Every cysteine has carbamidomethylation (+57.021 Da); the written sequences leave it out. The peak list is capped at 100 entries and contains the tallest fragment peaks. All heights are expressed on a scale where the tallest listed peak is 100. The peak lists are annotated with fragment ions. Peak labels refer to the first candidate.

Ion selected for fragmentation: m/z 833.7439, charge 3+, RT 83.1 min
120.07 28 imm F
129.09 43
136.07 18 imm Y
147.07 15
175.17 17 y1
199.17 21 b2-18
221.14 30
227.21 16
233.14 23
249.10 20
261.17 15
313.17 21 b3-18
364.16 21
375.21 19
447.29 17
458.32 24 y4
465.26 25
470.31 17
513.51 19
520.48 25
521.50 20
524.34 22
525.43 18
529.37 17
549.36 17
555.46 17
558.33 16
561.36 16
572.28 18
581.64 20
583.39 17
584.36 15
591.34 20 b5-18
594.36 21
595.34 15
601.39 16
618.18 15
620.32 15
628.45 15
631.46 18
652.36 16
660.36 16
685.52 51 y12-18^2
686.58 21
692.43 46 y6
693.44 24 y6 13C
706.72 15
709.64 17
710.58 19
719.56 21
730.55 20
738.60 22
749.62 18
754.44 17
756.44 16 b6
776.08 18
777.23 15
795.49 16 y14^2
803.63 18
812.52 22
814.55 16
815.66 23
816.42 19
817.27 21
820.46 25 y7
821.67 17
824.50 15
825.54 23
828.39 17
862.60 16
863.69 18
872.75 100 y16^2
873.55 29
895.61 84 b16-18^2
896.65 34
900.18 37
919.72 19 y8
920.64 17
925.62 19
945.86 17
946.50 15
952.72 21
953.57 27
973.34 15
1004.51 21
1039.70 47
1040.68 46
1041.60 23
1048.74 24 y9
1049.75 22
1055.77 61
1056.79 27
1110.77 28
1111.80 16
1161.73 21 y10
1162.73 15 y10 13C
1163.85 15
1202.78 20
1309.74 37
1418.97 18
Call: ESNYDFPGN[Deamidated]SLILEVQPHPSVR
Confidence in the match: weak, 50%
Could also be: ESNYDFPGNSLILEVQ[Deamidated]PHPSVR - weak, 40%
Localization is not certain.
Protein match: Glucose-6-phosphate 1-dehydrogenase (TGME49_294200, A0A125YWK7)
Protein positions: 413-434

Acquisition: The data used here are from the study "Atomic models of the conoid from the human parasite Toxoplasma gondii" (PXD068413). Sample source (organism): Toxoplasma gondii. For digestion, trypsin was used. The spectra were recorded on Orbitrap Eclipse. Fragment tolerance: 0.5 m/z.